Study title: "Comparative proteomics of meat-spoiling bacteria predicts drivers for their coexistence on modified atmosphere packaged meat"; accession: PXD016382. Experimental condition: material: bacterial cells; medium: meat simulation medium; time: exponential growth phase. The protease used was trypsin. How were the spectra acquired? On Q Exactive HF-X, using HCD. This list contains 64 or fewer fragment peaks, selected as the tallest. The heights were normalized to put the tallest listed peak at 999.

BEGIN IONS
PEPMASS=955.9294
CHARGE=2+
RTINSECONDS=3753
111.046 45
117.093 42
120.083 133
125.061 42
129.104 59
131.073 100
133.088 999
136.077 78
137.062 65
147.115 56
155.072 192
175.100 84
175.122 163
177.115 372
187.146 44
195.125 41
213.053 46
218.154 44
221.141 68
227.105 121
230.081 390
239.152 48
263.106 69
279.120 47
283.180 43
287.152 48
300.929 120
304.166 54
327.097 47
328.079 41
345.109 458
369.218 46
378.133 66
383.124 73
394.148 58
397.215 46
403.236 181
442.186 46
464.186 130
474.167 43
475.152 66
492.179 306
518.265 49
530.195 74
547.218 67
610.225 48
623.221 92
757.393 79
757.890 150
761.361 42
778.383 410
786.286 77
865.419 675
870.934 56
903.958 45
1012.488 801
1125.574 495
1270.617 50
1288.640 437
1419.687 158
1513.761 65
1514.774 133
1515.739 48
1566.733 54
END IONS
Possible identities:
1) NDDFMYLFSPYDVER (prob. 99%)
PTMs: none
Formula: C87H119N19O28S
Theoretical neutral mass: 1909.8193 Da
Intensity explained: 61%
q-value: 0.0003
Precursor neutral mass: 1909.844 Da
Assigned peaks:
- 120.083: immonium F
- 136.077: immonium Y
- 175.122: y1
- 213.053: b2-NH3
- 230.081: b2
- 263.106: int DF
- 279.120: int FM
- 304.166: y2
- 327.097: b3-H2O
- 328.079: b3-NH3
- 345.109: b3
- 378.133: int DDF
- 394.148: int DFM
- 403.236: y3
- 442.186: int FMY
- 464.186: a4
- 474.167: b4-H2O
- 475.152: b4-NH3
- 492.179: b4
- 518.265: y4
- 623.221: b5
- 761.361: y6-NH3
- 778.383: y6
- 786.286: b6
- 865.419: y7
- 1012.488: y8
- 1125.574: y9
- 1270.617: y10-H2O
- 1288.640: y10
- 1419.687: y11